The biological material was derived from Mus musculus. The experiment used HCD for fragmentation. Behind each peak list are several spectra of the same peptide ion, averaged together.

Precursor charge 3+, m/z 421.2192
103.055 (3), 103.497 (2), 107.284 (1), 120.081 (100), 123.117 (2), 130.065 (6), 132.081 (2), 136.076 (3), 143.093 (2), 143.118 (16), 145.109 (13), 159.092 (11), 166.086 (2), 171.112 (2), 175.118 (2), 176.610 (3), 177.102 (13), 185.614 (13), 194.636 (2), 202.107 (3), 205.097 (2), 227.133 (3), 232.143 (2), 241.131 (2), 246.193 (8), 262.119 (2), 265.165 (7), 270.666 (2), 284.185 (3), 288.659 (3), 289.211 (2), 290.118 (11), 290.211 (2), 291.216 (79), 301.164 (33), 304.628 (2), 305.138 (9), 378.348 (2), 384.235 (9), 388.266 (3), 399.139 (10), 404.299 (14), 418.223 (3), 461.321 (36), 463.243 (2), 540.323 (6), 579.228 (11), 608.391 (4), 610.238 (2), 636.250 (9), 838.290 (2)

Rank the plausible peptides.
{"[iTRAQ4plex]-SS[Phospho]PTGFGIK[iTRAQ4plex]": "near certain"}

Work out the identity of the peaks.
m/z 291.216: y1
m/z 404.299: y2
m/z 461.321: y3
m/z 608.391: y4
m/z 232.143: b1
m/z 399.139: b2
m/z 301.164: b2-H3PO4
m/z 579.228: b4-H2O
m/z 636.250: b5-H2O
m/z 143.118: internal GI-CO
m/z 171.112: internal GI
m/z 177.102: internal GF-CO
m/z 205.097: internal GF
m/z 262.119: internal GFG
m/z 120.081: Imm-F
m/z 145.109: tag ion

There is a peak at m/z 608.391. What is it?
The peak at m/z 608.391 comes from y4, that is, the last 4 residues (FGIK), charge 1+.